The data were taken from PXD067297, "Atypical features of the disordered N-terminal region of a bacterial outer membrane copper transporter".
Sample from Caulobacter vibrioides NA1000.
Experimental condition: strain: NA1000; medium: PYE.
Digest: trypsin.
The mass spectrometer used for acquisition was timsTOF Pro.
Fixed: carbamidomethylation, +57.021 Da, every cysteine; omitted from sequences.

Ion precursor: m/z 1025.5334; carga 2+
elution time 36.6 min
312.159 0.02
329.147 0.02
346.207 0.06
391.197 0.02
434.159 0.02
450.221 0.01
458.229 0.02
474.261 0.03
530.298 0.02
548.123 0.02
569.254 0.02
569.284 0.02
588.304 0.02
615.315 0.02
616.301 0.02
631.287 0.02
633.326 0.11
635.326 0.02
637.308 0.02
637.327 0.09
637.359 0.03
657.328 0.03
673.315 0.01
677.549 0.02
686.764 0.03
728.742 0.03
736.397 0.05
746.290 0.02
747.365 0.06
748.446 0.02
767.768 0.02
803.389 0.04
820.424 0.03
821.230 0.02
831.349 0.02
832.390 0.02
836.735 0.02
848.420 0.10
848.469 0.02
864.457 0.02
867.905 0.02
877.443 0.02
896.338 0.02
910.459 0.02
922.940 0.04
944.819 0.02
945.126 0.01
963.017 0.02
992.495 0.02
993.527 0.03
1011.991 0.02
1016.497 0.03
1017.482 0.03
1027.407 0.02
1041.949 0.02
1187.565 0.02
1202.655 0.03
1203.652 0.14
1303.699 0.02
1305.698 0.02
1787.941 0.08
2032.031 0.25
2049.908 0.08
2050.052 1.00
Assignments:
346.21 y3
391.20 b3
474.26 y4
615.32 b5-H2O
616.30 b5-NH3
633.33 b5
637.33 y5
736.40 y6
747.37 b6
820.42 a7
848.42 b7
864.46 y7
1202.66 y10
1303.70 y11
1787.94 y15
2050.05 precursor
Call: VYQELNTPIQQVYQAQK [0.99]
Theoretical neutral mass: 2049.0531 Da
Mass error: -0.4 ppm
Bonds covered: 10 of 16
Protein's organism: Caulobacter vibrioides
Measured neutral mass: 2049.052 Da